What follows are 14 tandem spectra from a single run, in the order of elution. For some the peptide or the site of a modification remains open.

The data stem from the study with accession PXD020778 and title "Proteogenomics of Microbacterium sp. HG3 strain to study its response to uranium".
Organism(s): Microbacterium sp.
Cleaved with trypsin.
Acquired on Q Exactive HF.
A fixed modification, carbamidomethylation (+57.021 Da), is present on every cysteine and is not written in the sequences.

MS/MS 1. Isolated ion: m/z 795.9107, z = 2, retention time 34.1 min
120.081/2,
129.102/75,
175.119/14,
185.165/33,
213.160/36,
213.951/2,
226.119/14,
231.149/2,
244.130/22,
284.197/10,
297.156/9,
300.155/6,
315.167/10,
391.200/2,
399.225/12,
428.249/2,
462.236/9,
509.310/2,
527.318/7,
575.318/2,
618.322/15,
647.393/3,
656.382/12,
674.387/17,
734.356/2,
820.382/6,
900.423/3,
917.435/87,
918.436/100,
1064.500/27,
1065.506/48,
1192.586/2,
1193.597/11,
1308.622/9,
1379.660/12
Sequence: VLADKFPSDTNVQ[Deamidated]R
Assignment confidence: 70%
Also possible: VLADKFPSDTN[Deamidated]VQR (25%)
The peaks do not settle the modification site.
Neutral mass: 1589.807 Da
Matched peaks, taking the likeliest candidate:
y8 iso1	918.436
y8	917.435
b2	213.160
a2	185.165
y9	1064.500
DK internal	244.130
b6	674.387
y5	618.322
y1	175.119
b6-H2O	656.382
b4	399.225
ADK internal	315.167
b3	284.197
ADKF internal	462.236
b5	527.318
LAD internal	300.155
y7	820.382
DKF internal	391.200
LADK internal	428.249
y10	1192.586
Imm-F	120.081
b5-H2O	509.310

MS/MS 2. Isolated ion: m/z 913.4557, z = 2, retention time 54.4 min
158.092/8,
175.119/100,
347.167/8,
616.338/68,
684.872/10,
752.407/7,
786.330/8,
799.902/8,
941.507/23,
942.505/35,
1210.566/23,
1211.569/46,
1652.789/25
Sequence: IDDN[Deamidated]GNRVPLDVAVGDR
Assignment confidence: 25%
Also possible: IDDNGN[Deamidated]RVPLDVAVGDR (15%)
The peaks do not settle the modification site.
Neutral mass: 1824.897 Da
Matched peaks, taking the likeliest candidate:
y1	175.119
y6	616.338
y9	941.507
b11	1210.566
b7	786.330
y3	347.167
y1-NH3	158.092

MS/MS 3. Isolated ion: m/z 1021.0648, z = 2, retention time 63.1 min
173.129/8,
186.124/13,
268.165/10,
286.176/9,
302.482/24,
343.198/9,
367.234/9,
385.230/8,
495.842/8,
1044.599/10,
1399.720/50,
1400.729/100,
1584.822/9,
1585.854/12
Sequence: LATVAGKPEEPIFQEALAR at M+1
Assignment confidence: 60%
Neutral mass: 2040.115 Da (M+1 peak)
Matched peaks:
y12 iso1	1400.729
y12	1399.720
y9	1044.599
b3-H2O	268.165
b4-H2O	367.234
b3	286.176
y14	1584.822
ATVA internal	343.198

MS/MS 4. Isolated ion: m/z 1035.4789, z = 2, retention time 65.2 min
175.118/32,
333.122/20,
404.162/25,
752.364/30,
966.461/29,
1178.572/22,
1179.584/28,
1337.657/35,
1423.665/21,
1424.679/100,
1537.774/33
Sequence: AM[Oxidation]NAELSGTGSN[Deamidated]AFLGEVER
Assignment confidence: 70%
Neutral mass: 2068.943 Da
Matched peaks:
y14	1424.679
y13	1337.657
y15	1537.774
y1	175.118
y11	1179.584
b4	404.162
b3	333.122

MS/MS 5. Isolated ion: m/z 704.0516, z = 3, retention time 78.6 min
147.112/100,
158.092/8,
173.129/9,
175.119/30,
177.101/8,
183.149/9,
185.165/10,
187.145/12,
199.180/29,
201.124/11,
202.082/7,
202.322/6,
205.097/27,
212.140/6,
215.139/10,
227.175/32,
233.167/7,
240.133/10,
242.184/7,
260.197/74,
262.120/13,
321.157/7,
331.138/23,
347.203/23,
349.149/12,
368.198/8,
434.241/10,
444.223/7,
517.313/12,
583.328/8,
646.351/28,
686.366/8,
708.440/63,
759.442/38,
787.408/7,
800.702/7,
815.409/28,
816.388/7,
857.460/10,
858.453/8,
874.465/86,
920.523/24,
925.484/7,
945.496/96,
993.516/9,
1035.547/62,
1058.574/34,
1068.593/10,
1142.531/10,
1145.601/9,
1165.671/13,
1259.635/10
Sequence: LLIPRDPDDARDVIMEIK at M+1
Assignment confidence: 85%
Mods: none; Neutral mass: 2109.133 Da (M+1 peak)
Matched peaks:
y1	147.112
y2	260.197
b6	708.440
b9	1035.547
b2	227.175
a2	199.180
b8	920.523
y2-H2O	242.184
b16++	925.484

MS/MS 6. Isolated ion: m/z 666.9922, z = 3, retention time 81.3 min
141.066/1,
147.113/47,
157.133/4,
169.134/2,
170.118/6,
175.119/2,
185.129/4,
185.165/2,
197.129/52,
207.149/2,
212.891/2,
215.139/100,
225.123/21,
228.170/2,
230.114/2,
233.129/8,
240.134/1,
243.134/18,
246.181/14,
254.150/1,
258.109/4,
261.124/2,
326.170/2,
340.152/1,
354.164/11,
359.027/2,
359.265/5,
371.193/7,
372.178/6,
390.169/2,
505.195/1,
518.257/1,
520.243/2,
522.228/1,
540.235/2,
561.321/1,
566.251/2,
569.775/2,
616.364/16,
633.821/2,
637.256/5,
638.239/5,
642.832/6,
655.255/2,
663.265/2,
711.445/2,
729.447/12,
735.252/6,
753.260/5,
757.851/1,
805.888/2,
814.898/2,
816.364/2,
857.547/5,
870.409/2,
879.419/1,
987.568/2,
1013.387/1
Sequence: EIELDDPYEKIGAELVK and a calcium ion in place of two protons (+37.947 Da), position not fixed by the fragments
Assignment confidence: 90%
Neutral mass: 1997.955 Da
Matched peaks:
a2	215.139
y1	147.113
b2-H2O	225.123
b2	243.134
y6	616.364
y2	246.181
y7	729.447
b3-H2O	354.164
PY-CO internal	233.129
IGAE internal	371.193
b6-H2O	735.252
b3	372.178
y8	857.547
b6	753.260
y3	359.265
b5	638.239
GAE internal	258.109
y2-H2O	228.170
PYE internal	390.169
y14-NH3++	805.888
y7-H2O	711.445
y15-NH3++	870.409
PY internal	261.124
y13++	757.851
b8	1013.387
DPYE internal	505.195
PYEK internal	518.257

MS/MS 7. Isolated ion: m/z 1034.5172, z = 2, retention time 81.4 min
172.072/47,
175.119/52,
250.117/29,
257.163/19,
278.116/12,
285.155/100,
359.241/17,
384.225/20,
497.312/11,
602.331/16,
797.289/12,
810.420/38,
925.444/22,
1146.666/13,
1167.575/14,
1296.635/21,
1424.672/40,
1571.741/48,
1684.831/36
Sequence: GNLVLFQEELDAHGADALR
Assignment confidence: 90%
Mods: none; Neutral mass: 2067.020 Da
Matched peaks:
b3	285.155
y1	175.119
y14	1571.741
b2	172.072
y13	1424.672
y8	810.420
y15	1684.831
y9	925.444
y12	1296.635
b4	384.225
a3	257.163
y3	359.241
y6	602.331
y11	1167.575
b5	497.312

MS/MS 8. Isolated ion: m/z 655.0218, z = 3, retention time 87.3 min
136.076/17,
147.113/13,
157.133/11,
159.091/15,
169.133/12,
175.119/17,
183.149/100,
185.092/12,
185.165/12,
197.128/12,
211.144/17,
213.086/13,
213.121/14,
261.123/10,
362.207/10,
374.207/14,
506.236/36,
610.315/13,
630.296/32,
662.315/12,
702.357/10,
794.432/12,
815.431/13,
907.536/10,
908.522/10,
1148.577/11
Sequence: SREAWPSQILAITFTNK at M+1
Assignment confidence: 90%
Mods: none; Neutral mass: 1962.044 Da (M+1 peak)
Matched peaks:
b5	630.296
Imm-W	159.091
y5	610.315
y1	147.113
y7	794.432
y8	907.536
y3	362.207

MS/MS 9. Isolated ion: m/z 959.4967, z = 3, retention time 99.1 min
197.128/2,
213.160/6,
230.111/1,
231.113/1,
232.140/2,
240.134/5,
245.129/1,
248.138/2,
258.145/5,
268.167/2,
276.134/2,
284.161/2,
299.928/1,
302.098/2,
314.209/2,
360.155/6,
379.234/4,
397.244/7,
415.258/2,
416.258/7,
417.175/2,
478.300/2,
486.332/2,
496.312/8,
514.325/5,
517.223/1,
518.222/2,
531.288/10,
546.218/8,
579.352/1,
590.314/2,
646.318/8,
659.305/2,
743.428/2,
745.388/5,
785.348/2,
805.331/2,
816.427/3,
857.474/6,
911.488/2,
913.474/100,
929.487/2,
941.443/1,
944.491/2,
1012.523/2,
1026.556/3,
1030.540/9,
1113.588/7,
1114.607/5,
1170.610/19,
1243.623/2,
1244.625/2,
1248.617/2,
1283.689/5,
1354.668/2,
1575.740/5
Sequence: M[Oxidation]PLTSLERAKQQYLQQQVASASPER at M+1
Assignment confidence: 45%
Also possible: IDMVAEFGVKEYDIAAAVPIVREAGGR (10%)
The fragments do not clearly separate these candidates.
Neutral mass: 2875.468 Da (M+1 peak)
Matched peaks, taking the likeliest candidate:
b17++	1030.540
y6	646.318
y8	816.427
b8	944.491

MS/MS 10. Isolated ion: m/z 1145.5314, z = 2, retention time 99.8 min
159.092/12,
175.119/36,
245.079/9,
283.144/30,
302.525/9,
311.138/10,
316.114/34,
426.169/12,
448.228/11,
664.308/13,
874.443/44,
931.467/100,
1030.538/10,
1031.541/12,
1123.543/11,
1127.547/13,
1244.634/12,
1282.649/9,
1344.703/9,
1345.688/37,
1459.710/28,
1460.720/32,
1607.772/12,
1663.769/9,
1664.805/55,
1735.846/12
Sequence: FYDEAGFDTVN[Deamidated]VGPLSESWR
Assignment confidence: 90%
Mods: deamidation on N11; Neutral mass: 2289.048 Da
Matched peaks:
y8	931.467
y15	1664.805
y7	874.443
y12	1345.688
y1	175.119
DEA internal	316.114
y13	1460.720
a2	283.144
y10-H2O	1127.547
y5	664.308
y9 iso1	1031.541
y14	1607.772
b3	426.169
y16	1735.846
y11	1244.634
Imm-W	159.092
y3	448.228
y9	1030.538
b2	311.138
DE internal	245.079

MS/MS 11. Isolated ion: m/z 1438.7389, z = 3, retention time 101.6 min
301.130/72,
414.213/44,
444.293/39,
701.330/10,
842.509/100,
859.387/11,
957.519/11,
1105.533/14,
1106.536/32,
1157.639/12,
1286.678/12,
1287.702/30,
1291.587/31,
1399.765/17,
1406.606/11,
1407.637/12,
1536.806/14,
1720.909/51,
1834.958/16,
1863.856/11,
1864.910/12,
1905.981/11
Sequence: YHLGTEGTFVADN[Deamidated]KSELPVYLAANPSHLETVDGVLEGIVR at M+2
Assignment confidence: 60%
Also possible: YHLGTEGTFVADNKSELPVYLAANPSHLETVDGVLEGIVR at M+3 (25%)
Either deamidation, or the instrument picked a heavier isotope.
Neutral mass: 4313.195 Da (M+2 peak)
Matched peaks, taking the likeliest candidate:
y8	842.509
b2	301.130
y16	1720.909
b3	414.213
y4	444.293
b10 iso1	1106.536
b12	1291.587
y13	1399.765
y17	1834.958
y14	1536.806
b10	1105.533
y11	1157.639
y12	1286.678
y18	1905.981
y9	957.519
b17	1863.856
b8	859.387
b13	1406.606
b6	701.330

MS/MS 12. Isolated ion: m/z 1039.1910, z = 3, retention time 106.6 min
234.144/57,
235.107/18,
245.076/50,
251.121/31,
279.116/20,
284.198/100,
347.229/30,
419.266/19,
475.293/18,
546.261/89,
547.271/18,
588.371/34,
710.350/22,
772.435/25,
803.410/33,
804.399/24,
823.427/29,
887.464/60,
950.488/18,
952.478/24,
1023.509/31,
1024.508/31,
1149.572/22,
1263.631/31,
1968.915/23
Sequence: IVAYSQGFDEIRAGAAEYGWNIDLGAISK at M+1
Assignment confidence: 55%
Neutral mass: 3114.551 Da (M+1 peak)
Matched peaks:
b3	284.198
y2	234.144
y6	588.371
y3	347.229
y15++	804.399
y5	475.293

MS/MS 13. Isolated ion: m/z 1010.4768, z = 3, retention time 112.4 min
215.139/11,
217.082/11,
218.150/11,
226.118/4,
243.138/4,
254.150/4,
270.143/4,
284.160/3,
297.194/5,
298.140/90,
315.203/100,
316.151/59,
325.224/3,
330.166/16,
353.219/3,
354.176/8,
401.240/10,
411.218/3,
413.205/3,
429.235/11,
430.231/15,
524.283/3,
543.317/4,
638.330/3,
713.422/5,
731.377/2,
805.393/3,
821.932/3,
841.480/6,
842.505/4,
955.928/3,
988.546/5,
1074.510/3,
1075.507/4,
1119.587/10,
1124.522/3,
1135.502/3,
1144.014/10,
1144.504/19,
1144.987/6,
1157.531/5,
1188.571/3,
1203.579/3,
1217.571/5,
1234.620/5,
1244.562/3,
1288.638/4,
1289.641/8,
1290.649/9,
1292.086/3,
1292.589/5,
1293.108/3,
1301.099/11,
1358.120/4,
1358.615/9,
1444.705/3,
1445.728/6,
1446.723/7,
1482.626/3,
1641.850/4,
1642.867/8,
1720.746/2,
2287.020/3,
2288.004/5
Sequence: VSELPAGQGLNAATGEYVDMFGAGIIDPAK with a potassium ion in place of a proton (+37.956 Da); the site is not settled
Assignment confidence: 40%
Neutral mass: 3028.409 Da
Matched peaks:
y3	315.203
b3-H2O	298.140
b3	316.151
SEL internal	330.166
y4	430.231
b4	429.235
SE internal	217.082
y26++	1301.099
y2	218.150
y11	1119.587
a4	401.240
PAGQ internal	354.176
y9	841.480
y10	988.546
y7	713.422
y26-NH3++	1292.589
y3-H2O	297.194
y12	1234.620
PAG internal	226.118
y5	543.317
y4-NH3	413.205
y22++	1124.522
PAGQGL internal	524.283

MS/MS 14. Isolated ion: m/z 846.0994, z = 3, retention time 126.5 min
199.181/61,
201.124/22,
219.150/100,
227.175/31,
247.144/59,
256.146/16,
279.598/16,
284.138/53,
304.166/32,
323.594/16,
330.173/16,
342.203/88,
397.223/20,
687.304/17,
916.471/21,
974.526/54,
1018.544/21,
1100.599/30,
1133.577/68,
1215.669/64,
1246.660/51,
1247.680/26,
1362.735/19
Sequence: FVGVSLADTDGGAVLDFTRPWIAAG at M+1
Assignment confidence: 60%
Neutral mass: 2535.276 Da (M+1 peak)
Matched peaks:
a2	219.150
y10	1133.577
b2	247.144
y11	1246.660
b3	304.166
y9	1018.544
PWI internal	397.223